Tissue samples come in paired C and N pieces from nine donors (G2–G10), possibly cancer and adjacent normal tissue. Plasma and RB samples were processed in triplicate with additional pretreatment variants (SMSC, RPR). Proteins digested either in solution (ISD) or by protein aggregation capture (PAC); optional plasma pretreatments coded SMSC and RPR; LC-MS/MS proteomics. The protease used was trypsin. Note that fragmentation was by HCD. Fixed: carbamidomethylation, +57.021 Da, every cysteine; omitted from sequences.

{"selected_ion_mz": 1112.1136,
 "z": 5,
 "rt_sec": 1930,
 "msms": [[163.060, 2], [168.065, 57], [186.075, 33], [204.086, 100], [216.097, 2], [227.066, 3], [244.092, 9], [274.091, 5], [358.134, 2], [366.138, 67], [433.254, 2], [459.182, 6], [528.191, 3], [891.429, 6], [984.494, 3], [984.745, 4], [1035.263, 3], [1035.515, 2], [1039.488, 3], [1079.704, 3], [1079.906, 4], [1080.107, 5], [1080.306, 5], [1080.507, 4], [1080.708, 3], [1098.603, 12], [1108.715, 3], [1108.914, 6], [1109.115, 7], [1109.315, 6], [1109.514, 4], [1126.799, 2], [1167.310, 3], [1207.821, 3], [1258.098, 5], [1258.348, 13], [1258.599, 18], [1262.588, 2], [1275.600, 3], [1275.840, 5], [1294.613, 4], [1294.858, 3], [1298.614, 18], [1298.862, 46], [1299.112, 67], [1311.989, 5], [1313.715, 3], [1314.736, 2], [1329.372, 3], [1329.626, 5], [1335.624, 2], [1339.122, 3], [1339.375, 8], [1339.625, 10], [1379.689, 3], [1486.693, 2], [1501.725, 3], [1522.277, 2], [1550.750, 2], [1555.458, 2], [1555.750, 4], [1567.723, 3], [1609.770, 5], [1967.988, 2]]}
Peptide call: no peptide assigned
Precursor neutral mass: 5555.532 Da